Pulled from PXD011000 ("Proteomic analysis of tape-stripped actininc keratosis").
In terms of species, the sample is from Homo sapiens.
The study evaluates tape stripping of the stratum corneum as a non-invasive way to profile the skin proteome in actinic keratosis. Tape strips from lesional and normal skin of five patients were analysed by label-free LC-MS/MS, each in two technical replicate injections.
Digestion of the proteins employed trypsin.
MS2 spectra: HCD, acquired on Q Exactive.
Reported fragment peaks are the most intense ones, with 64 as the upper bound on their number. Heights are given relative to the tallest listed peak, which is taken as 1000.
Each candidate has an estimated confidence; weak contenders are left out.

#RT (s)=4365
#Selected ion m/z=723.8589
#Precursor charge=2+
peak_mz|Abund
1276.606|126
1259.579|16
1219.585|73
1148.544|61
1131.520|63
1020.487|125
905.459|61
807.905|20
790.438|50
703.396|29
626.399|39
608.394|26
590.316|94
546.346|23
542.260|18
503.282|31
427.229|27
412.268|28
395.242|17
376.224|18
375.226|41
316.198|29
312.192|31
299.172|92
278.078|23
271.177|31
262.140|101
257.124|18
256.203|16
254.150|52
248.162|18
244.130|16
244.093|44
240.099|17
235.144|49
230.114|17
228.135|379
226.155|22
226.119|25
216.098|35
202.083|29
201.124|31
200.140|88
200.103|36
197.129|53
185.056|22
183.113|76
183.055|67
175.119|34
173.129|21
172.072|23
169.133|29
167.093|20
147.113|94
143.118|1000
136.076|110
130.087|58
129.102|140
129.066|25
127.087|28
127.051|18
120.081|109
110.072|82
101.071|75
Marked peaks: y1 +K (147.11); y2 +D (262.14); y3 +I (375.23); y4 +Q (503.28); y5 +S (590.32); y6 +L (703.40); y7 +S (790.44); y8 +D (905.46); y9 +D (1020.49); y10 +Q (1148.54); y11 +A (1219.59); y12 +G (1276.61); b2 +[Carbamidomethyl]-LG (228.14); b3 +A (299.17); b4 +Q (427.23); b5 +D (542.26); y1-H2O (129.10); y1-NH3 (130.09); y2-H2O (244.13); y10-NH3 (1131.52); y12-NH3 (1259.58); a1 (143.12); a2 (200.14); a3 (271.18); int GA (129.07); int SL-CO (173.13); int SL-H2O (183.11); int AQ (200.10); int SL (201.12); int SQ (216.10); int QD (244.09); int GAQ (257.12); immonium Q (101.07)
Best match: [Carbamidomethyl]-LGAQDDSLSQIDK
Chance of being right: 0.85
Mods: carbamidomethylation on the N-terminus
Elemental formula: C59H99N17O25
Monoisotopic mass: 1445.6998 Da
Error: +2.4 ppm
Matched intensity: 74%
Backbone bonds with an ion: 12 of 12
Source protein: Serpin B7 (SERPINB7, O75635)
Species: Homo sapiens
Order not fixed by the main ion series: none